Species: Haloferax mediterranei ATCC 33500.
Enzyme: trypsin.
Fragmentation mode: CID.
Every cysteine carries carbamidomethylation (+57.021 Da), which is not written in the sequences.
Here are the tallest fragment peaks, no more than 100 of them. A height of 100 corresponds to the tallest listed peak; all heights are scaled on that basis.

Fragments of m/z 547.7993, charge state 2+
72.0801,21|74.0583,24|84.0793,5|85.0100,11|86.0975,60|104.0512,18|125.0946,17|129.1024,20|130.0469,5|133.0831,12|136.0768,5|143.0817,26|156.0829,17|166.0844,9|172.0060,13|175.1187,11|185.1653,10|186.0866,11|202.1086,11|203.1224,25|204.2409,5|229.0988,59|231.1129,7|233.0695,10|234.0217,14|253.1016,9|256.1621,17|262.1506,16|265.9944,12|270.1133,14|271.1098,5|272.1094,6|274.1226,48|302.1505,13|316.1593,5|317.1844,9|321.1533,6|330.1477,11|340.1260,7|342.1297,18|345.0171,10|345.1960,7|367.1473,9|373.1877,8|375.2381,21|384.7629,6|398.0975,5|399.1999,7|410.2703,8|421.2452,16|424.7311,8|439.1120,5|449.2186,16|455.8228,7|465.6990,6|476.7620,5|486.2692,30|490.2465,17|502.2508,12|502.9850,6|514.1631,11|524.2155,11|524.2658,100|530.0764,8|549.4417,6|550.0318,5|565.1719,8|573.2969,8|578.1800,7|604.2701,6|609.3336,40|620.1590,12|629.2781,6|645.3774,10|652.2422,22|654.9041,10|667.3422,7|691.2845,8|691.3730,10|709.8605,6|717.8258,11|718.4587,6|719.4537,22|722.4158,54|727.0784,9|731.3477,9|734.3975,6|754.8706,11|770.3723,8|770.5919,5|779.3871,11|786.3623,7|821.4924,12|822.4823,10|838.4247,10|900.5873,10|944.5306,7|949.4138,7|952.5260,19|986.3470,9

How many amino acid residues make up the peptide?
Length: 10 residues.

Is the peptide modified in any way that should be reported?
Negative.

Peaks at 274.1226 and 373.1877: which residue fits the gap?
Taking the difference yields 99.0651, in agreement with valine (V), residue mass 99.0684.

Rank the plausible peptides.
1. AAMVLSFLSR - 90%

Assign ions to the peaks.
immonium V at 72.0801, immonium L/I at 86.0975, immonium M at 104.0512, b(2) at 143.0817, y(1) at 175.1187, y(2) at 262.1506, b(3) at 274.1226, AMV internal at 302.1505, a(4) at 345.1960, b(4) at 373.1877, y(3) at 375.2381, y(8) 2+ at 476.7620, b(5) at 486.2692, b(6) at 573.2969, y(5) at 609.3336, y(6) at 722.4158, y(7) at 821.4924, y(8) at 952.5260

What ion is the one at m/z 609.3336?
m/z 609.3336 is identified as y(5), representing the last 5 residues (SFLSR), charge 1+.